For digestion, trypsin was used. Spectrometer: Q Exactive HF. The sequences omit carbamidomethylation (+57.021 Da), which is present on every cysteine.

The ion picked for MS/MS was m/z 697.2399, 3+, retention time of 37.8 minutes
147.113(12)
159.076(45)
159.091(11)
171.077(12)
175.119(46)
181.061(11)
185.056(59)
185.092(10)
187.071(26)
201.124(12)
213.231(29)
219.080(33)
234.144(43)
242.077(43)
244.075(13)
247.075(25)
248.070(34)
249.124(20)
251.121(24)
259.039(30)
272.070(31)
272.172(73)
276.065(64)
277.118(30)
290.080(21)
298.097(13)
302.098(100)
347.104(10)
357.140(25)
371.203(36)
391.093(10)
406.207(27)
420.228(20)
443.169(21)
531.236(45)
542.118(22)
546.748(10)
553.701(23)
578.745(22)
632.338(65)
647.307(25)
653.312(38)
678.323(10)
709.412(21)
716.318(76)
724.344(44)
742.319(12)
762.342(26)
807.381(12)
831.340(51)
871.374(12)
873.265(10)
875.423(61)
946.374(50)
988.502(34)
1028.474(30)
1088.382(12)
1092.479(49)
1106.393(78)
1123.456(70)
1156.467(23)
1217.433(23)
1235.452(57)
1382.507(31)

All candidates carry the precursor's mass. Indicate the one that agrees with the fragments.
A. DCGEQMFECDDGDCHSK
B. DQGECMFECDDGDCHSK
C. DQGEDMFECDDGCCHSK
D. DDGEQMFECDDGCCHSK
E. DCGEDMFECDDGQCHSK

E, i.e. DCGEDMFECDDGQCHSK. Per candidate, the matched b and y ions number 5 for A, 4 for B, 4 for C, 4 for D and 12 for E.

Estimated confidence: almost certain
Ion assignments:
  302.098 int(GED)
  1106.393 y9+
  716.318 y6+
  276.065 b2+
  1235.452 y10+
  831.340 y7+
  946.374 y8+
  531.236 y4+
  234.144 y2+
  371.203 y3+
  248.070 a2+
  1382.507 y11+
  1217.433 y10-H2O+
  553.701 y9++
  1088.382 y9-H2O+
  147.113 y1+
  391.093 int(CDD)
  347.104 int(CGE)